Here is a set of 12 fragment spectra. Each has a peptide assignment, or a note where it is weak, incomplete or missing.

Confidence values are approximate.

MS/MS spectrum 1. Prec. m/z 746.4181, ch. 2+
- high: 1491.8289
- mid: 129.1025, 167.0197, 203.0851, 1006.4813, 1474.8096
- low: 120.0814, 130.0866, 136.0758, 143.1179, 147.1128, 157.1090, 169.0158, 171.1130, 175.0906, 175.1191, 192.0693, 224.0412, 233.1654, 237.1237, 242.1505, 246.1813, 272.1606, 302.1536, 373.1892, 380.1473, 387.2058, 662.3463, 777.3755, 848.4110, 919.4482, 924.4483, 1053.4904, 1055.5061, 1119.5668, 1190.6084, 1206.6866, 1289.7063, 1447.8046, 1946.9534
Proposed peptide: REAGAITTFIGTVR (60%)
Precursor neutral mass: 1490.822 Da
Identified fragments: y1 (175.1191), y12 (1206.6866), y1-H2O (157.1090), precursor (1491.8289), F immonium (120.0814)

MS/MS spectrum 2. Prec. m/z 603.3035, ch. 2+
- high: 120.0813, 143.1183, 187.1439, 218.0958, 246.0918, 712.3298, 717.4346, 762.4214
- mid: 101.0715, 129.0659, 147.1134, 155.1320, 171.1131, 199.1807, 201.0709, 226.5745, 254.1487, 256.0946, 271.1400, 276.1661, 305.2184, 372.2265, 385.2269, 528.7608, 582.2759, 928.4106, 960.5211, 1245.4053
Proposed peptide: AC[+71.0371]DGAPAAAFLK (90%)
Species: Bacillus subtilis
Precursor neutral mass: 1204.592 Da
Identified fragments: y1 (147.1134), y7 (717.4346), y10 (960.5211), b2 (246.0918), b10-H2O (928.4106), a2 (218.0958), F immonium (120.0813)

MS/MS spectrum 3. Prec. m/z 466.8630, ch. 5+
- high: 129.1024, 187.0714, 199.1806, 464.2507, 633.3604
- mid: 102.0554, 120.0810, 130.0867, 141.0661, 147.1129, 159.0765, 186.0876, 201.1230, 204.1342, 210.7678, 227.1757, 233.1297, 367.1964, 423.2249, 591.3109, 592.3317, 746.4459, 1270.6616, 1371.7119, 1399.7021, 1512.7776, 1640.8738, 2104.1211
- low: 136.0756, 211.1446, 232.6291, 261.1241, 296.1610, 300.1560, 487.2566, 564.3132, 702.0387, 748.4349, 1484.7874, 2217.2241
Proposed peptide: LIFGRGEVERLPEELKPYGK (90%)
Precursor error: -0.3 ppm
Intensity explained: 45%
Backbone bonds with an ion: 5 of 19
Species: Bacillus subtilis
Precursor neutral mass: 2329.279 Da
Identified fragments: y1 (147.1129), y2 (204.1342), y3 (367.1964), y4 (464.2507), y4^2 (232.6291), y18 (2104.1211), y18^3 (702.0387), b2 (227.1757), y1-H2O (129.1024), y1-NH3 (130.0867), a2 (199.1806), E immonium (102.0554), F immonium (120.0810), Y immonium (136.0756)

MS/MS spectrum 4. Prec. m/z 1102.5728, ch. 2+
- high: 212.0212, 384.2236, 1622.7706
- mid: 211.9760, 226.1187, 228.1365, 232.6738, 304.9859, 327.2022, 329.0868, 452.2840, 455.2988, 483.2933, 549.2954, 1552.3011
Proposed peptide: VVAGVGVPQITAIYDC[+71.0371]ATEAR (60%)
Precursor neutral mass: 2203.131 Da
Identified fragments: y14 (1622.7706), b4 (327.2022), b6 (483.2933), a6 (455.2988), int. PQ (226.1187), int. VAG (228.1365)

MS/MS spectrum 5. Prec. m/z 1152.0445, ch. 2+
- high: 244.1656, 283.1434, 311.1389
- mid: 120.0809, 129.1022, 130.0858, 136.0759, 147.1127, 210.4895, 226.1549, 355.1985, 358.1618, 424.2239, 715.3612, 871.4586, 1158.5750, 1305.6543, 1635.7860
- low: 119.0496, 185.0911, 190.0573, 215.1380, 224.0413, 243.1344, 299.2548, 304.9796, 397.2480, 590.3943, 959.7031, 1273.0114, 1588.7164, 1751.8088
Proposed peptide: YFLEDGSWFC[+71.0371]LRPSGTEPK (90%)
Species: Bacillus subtilis
Precursor neutral mass: 2302.074 Da
Identified fragments: y1 (147.1127), y2 (244.1656), y7 (715.3612), y8 (871.4586), y10 (1158.5750), y11 (1305.6543), y14 (1635.7860), b2 (311.1389), b3 (424.2239), b12 (1588.7164), y1-H2O (129.1022), y1-NH3 (130.0858), y2-H2O (226.1549), y3-H2O (355.1985), a2 (283.1434), int. PS (185.0911), int. LE-CO (215.1380), int. LE (243.1344), int. LED (358.1618), F immonium (120.0809), Y immonium (136.0759)

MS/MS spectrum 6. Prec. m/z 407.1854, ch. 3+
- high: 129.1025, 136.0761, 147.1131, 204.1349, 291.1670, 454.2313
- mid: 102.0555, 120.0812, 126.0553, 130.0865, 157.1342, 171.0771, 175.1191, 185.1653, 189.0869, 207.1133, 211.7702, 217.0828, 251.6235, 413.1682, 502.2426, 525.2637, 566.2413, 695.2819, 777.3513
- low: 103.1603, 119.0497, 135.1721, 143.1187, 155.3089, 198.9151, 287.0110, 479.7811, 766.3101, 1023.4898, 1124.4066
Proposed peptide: M[Oxidation]RFDEAYSGK (99%)
Precursor error: +0.4 ppm
Intensity explained: 68%
Backbone bonds with an ion: 6 of 9
Species: Bacillus subtilis
Precursor neutral mass: 1218.534 Da
Identified fragments: y1 (147.1131), y2 (204.1349), y3 (291.1670), y4 (454.2313), y5 (525.2637), b4 (566.2413), b5 (695.2819), y1-H2O (129.1025), y1-NH3 (130.0865), b4-CH4SO (502.2426), E immonium (102.0555), F immonium (120.0812), Y immonium (136.0761)

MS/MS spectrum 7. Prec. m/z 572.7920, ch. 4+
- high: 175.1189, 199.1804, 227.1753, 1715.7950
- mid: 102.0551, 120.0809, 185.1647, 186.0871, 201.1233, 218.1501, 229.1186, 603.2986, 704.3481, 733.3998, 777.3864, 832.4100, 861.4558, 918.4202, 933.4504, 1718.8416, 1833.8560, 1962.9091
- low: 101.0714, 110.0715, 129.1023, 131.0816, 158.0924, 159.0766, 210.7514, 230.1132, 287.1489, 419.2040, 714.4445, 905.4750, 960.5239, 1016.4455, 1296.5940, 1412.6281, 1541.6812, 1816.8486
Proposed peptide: LIVEDGEC[+71.0371]RGVITQTGAHYR (90%)
Species: Bacillus subtilis
Precursor neutral mass: 2287.139 Da
Identified fragments: y1 (175.1189), y5 (603.2986), y6 (704.3481), y7 (832.4100), y8 (933.4504), y15 (1718.8416), y16 (1833.8560), y17 (1962.9091), b2 (227.1753), y1-NH3 (158.0924), y16-NH3 (1816.8486), a2 (199.1804), int. TG-CO (131.0816), int. TG (159.0766), int. VE-CO (201.1233), int. VE (229.1186), int. TQ (230.1132), Q immonium (101.0714), E immonium (102.0551), H immonium (110.0715)

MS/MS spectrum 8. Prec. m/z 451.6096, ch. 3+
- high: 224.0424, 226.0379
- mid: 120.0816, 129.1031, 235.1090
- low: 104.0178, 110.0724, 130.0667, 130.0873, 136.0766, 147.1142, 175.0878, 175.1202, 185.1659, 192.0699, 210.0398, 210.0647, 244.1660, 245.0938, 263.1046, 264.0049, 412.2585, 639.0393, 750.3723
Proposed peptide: KKEELSLLPAPK (90%)
Precursor error: -0.4 ppm
Intensity explained: 11%
Backbone bonds with an ion: 4 of 11
Species: Bacillus subtilis
Precursor neutral mass: 1351.807 Da
Identified fragments: y1 (147.1142), y2 (244.1660), y4 (412.2585), b2^2 (129.1031), y1-NH3 (130.0873)

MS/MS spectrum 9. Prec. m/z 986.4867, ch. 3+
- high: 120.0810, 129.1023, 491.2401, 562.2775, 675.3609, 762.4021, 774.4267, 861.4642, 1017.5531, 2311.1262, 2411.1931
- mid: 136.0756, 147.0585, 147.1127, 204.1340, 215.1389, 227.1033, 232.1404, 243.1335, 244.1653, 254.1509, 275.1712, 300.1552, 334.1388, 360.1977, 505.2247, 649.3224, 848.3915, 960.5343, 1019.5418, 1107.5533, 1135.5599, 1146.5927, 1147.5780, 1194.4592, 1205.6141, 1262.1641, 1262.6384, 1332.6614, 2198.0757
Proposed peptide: ADFMLM[Oxidation]ILRPTM[Oxidation]EELNQIELEFNK (30%) / ADFM[Oxidation]LMILRPTM[Oxidation]EELNQIELEFNK (20%) / ADFM[Oxidation]LM[Oxidation]ILRPTMEELNQIELEFNK (10%)
Positional isomers that this scan does not fully resolve.
Precursor neutral mass: 2956.438 Da
Identified fragments for the leading candidate: y1 (147.1127), b3 (334.1388), b9 (1107.5533), y1-H2O (129.1023), F immonium (120.0810)

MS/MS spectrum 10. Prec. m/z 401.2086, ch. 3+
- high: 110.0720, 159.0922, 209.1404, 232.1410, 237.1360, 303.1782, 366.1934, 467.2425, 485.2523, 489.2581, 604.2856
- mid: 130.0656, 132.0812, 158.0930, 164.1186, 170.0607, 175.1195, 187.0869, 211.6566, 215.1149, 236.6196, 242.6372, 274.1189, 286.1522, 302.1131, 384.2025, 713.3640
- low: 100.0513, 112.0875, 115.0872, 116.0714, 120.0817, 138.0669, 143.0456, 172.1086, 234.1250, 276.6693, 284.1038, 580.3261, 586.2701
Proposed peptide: HVFTIDWAGR (99%)
Precursor error: -0.0 ppm
Intensity explained: 86%
Backbone bonds with an ion: 8 of 9
Species: Bacillus subtilis
Precursor neutral mass: 1200.604 Da
Identified fragments: y1 (175.1195), y2 (232.1410), y3 (303.1782), y4 (489.2581), y5 (604.2856), b2 (237.1360), b3 (384.2025), b4 (485.2523), b6 (713.3640), y1-NH3 (158.0930), y2-NH3 (215.1149), y3-NH3 (286.1522), y4-NH3^2 (236.6196), y5-H2O (586.2701), b3-H2O (366.1934), b4-H2O (467.2425), b4-H2O^2 (234.1250), b5-H2O (580.3261), a2 (209.1404), int. DW-CO (274.1189), int. DW (302.1131), H immonium (110.0720), R-NH3 immonium (112.0875), F immonium (120.0817), W immonium (159.0922)

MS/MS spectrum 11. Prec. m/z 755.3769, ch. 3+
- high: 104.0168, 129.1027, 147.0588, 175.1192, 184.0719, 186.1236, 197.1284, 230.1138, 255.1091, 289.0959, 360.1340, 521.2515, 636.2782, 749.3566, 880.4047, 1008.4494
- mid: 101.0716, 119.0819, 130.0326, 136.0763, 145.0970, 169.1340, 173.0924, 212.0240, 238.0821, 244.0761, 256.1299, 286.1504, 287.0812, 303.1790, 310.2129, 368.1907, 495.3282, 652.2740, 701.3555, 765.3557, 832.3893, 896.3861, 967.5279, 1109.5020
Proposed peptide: C[+71.0371]NALGKPVITATQM[+15.9949]LDSMQR (85%) / C[+71.0371]NALGKP[+15.9949]VITATQMLDSMQR (5%)
Positional isomers that this scan does not fully resolve.
Species: Bacillus subtilis
Precursor neutral mass: 2263.109 Da
Identified fragments for the leading candidate: y1 (175.1192), y2 (303.1790), y4 (521.2515), y5 (636.2782), y6 (749.3566), y7 (896.3861), b2 (289.0959), b3 (360.1340), b9 (967.5279), y2-NH3 (286.1504), a1 (147.0588), int. PVI (310.2129), Q immonium (101.0716)

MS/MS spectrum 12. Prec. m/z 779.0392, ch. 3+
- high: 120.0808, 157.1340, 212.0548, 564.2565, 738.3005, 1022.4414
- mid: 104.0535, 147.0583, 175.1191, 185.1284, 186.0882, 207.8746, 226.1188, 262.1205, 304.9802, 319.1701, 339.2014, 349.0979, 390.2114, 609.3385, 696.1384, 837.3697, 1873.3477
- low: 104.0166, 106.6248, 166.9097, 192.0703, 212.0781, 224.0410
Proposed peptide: AIPGALNGVMFNQGQVC[+71.0371]C[+71.0371]AGSR (90%)
Species: Bacillus subtilis
Precursor neutral mass: 2334.096 Da
Identified fragments: y1 (175.1191), y3 (319.1701), y4 (390.2114), y5 (564.2565), y6 (738.3005), y7 (837.3697), y9 (1022.4414), b2 (185.1284), b4 (339.2014), a2 (157.1340), int. QG (186.0882), int. PGA (226.1188), int. FN (262.1205), int. C[+71.0371]C[+71.0371] (349.0979), M immonium (104.0535), F immonium (120.0808)

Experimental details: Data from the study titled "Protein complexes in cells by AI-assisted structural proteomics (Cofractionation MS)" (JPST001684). The sample was taken from Bacillus subtilis subsp. subtilis str. 168. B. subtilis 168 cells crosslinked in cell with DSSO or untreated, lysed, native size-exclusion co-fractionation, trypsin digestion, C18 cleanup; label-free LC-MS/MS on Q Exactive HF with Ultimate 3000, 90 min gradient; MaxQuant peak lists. The digesting enzyme was trypsin.